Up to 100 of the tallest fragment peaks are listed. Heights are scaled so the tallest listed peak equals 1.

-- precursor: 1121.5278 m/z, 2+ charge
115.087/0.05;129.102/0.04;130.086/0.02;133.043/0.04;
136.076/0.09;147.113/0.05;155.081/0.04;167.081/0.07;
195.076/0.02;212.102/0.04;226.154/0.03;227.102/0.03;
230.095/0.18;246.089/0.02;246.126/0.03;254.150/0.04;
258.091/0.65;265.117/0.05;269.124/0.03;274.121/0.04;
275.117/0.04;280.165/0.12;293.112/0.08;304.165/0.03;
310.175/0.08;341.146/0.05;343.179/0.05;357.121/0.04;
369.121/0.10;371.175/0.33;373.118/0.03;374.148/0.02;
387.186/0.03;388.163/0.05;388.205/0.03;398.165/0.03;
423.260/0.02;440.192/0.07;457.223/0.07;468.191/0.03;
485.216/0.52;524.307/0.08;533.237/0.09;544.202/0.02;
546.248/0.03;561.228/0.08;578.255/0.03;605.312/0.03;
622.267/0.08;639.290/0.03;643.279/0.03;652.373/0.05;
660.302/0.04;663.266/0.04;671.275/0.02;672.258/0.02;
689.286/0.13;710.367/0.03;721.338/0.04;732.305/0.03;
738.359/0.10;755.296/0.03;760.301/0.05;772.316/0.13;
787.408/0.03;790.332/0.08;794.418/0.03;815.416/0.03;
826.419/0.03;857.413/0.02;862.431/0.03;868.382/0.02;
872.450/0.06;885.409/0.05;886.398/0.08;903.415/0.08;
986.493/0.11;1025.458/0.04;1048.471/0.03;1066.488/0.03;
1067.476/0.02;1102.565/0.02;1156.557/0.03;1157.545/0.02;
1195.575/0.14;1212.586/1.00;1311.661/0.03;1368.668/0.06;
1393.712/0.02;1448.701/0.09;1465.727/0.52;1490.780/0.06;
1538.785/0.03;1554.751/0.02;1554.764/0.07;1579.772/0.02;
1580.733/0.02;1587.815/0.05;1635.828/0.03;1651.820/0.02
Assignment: YEPC(cam)LNPGVPENGYQTLYK
How sure: secure, 99%
Alternative assignments: none close
Mods: carbamidomethylation on C4
Elemental formula: C101H148N24O32S
Theoretical neutral mass: 2241.0412 Da
Precursor mass error: -0.1 ppm
Explained intensity: 52%
Bonds covered: 13 of 18
Precursor neutral mass: 2241.041 Da
Peak identities: 129.102: y1-18, 130.086: y1-17, 133.043: imm. C(cam), 136.076: imm. Y, 147.113: y1, 254.150: int. PGV, 265.117: a2, 269.124: int. NPG, 293.112: b2, 310.175: y2, 341.146: int. PEN, 371.175: int. PC(cam)L, 388.163: int. C(cam)LN, 398.165: int. PENG, 423.260: y3, 485.216: int. PC(cam)LN, 524.307: y4, 561.228: int. PENGY, 639.290: int. PC(cam)LNPG, 652.373: y5, 689.286: int. PENGYQ, 760.301: b6-17, 872.450: y7, 986.493: y8, 1195.575: y10-17, 1212.586: y10, 1311.661: y11, 1368.668: y12, 1448.701: y13-17, 1465.727: y13, 1579.772: y14

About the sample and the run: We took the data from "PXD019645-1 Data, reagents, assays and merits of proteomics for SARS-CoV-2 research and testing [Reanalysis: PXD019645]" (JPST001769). Digestion protease: trypsin. MS used: Orbitrap Fusion Lumos.